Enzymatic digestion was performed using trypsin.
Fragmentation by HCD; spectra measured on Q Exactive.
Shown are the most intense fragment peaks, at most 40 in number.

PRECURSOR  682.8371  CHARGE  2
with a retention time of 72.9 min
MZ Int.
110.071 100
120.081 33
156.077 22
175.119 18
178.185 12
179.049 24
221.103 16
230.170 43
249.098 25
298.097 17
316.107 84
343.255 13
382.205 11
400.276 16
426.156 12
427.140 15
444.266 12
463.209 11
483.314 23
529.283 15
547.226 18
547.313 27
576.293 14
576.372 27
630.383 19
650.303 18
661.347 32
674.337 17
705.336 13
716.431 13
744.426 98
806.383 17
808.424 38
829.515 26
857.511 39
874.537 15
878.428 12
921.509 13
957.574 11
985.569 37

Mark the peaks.
110.07 = immonium H, 120.08 = immonium F, 179.05 = y1, 230.17 = intact tag, 298.10 = y2-H2O, 316.11 = y2, 343.26 = b1, 400.28 = b2, 426.16 = y3-H2O, 427.14 = y3-NH3, 483.31 = b3-CH4SO, 547.31 = b3, 630.38 = b4-CH4SO, 744.43 = b5-CH4SO, 808.42 = b5, 857.51 = b6-CH4SO, 921.51 = b6, 985.57 = b7-CH4SO

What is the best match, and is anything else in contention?
(+229.16)-LGM(+15.99)FNIQHC(+57.02)
Confidence in the match: 99%
Not ruled out: n/a